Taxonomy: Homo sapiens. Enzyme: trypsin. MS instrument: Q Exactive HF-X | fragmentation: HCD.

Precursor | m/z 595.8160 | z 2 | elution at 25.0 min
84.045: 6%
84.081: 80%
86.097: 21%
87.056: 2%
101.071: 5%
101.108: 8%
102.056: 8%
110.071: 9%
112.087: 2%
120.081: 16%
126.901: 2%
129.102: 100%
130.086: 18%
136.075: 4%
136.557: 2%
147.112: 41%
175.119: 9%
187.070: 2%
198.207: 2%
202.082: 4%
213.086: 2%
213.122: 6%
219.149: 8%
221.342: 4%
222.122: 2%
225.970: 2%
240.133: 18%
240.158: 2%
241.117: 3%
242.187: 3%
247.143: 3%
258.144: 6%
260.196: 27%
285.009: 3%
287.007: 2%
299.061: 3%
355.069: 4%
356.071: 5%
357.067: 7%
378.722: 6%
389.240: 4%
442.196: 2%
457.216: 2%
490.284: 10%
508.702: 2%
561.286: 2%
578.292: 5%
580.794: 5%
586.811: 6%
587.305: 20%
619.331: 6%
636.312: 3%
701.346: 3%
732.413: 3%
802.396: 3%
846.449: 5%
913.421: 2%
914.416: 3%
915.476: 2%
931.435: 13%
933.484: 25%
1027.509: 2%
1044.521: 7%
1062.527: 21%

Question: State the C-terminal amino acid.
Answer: That is lysine (K).

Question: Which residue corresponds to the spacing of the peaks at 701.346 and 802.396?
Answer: The distance between the peaks is 101.050, which fits the residue mass of threonine (T), 101.048.

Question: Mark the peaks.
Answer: {"147.11": "y1 +K", "260.20": "y2 +L", "389.24": "y3 +E", "490.28": "y4 +T", "619.33": "y5 +E", "732.41": "y6 +L", "846.45": "y7 +N", "933.48": "y8 +S", "1062.53": "y9 +E", "258.14": "b2 +KE", "701.35": "b6", "802.40": "b7 +T", "931.44": "b8 +E", "1044.52": "b9 +L", "129.10": "y1-H2O", "130.09": "y1-NH3", "242.19": "y2-H2O", "915.48": "y8-H2O", "240.13": "b2-H2O", "241.12": "b2-NH3", "442.20": "b4-NH3", "913.42": "b8-H2O", "914.42": "b8-NH3", "457.22": "b8-H2O^2", "101.11": "a1", "586.81": "p-H2O^2", "587.31": "p-NH3^2", "202.08": "int. SN", "84.05": "Imm-E-H2O", "84.08": "Imm-K-NH3", "86.10": "Imm-L/I", "87.06": "Imm-N", "102.06": "Imm-E"}

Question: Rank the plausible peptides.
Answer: KESNLETELK (99%)

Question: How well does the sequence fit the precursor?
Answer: Error in ppm: -1.3 (calculated m/z 595.8168).

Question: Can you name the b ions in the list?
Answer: b2, b6, b7, b8 and b9.

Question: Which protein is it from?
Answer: Golgin subfamily A member 4 (GOLGA4, Q13439), residues 1512 to 1521.

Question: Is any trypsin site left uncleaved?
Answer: No cut occurred after K1, so the count is 1.